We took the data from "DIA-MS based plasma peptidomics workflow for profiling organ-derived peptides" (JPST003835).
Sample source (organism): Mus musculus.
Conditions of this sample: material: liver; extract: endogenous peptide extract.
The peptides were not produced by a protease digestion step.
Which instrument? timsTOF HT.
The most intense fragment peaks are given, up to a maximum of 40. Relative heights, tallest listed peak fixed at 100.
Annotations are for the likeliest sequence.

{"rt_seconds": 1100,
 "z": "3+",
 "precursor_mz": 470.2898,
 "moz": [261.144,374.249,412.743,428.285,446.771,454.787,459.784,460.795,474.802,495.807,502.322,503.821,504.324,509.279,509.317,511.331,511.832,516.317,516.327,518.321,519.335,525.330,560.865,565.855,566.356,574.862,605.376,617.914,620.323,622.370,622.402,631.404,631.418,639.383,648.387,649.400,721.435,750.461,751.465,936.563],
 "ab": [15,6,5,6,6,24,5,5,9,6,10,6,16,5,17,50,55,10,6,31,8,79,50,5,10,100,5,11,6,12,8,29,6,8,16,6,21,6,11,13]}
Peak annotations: 261.144 y2 | 648.387 y12++ | 428.285 b4 | 936.563 b9 | 525.330 b10++ | 574.862 b11++ | 631.404 b12++ | 446.771 y8-H2O++ | 639.383 y12-H2O++ | 459.784 b9-H2O++ | 516.317 b10-H2O++ | 565.855 b11-H2O++ | 566.356 b11-NH3++ | 622.402 b12-H2O++
Matches:
  LSVKAKTAHIVLE | 0.99
PTMs: none
Molecular formula: C64H113N17O18
Theoretical neutral mass: 1407.8449 Da
Precursor error: +1.9 ppm
Matched intensity: 44%
Cleavages seen: 6 of 12
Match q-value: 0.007
From protein: Carbamoyl-phosphate synthase [ammonia], mitochondrial (Cps1, Q8C196)
Stretches of unproven order: S2-K4, A5-H9